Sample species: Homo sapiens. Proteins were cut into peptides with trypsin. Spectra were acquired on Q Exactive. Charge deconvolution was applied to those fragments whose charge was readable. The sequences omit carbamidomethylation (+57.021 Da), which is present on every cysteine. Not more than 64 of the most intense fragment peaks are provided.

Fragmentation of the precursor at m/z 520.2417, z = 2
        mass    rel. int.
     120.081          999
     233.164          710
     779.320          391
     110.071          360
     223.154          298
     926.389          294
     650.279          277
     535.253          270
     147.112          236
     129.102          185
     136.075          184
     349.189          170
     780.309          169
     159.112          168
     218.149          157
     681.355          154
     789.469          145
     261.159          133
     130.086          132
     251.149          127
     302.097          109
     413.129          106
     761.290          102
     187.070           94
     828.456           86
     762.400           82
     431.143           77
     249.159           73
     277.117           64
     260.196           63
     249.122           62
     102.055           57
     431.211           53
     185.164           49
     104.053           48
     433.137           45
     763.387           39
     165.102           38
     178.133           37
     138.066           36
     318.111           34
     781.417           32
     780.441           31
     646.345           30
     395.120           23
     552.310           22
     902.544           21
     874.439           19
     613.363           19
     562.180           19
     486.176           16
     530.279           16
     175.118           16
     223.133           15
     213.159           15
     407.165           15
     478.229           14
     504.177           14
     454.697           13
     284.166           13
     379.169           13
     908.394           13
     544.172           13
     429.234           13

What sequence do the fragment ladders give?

Precursor at m/z 520.2417 and 2+, hence neutral mass 1038.469 Da.

y ladder (C-terminus first), start = water + proton (19.018):
y1 147.112: +128.094 = K
y2 218.149: +71.037 = A
y3 349.189: +131.040 = M
y4 478.229: +129.040 = E
y5 535.253: +57.024 = G
y6 650.279: +115.026 = D
y7 779.320: +129.041 = E
y8 926.389: +147.069 = F
From the last y ion to the whole peptide (MH+): 113.09 = L/I

The spectrum is assigned to LFEDGEMAK, calculated mass 1038.469 Da. The masses do not tell L from I, so that choice is not read from the ladders.

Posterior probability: 0.99
Identified fragments: 120.081 = imm(F), 233.164 = a(2), 779.320 = y(7), 926.389 = y(8), 650.279 = y(6), 535.253 = y(5), 147.112 = y(1), 129.102 = y(1)-H2O, 349.189 = y(3), 218.149 = y(2), 261.159 = b(2), 130.086 = y(1)-NH3, 302.097 = int. EDG, 187.070 = int. GE, 277.117 = int. FE, 249.122 = int. FE-CO, 102.055 = imm(E), 104.053 = imm(M), 433.137 = int. DGEM, 318.111 = int. GEM, 478.229 = y(4), 454.697 = y(8)-H2O++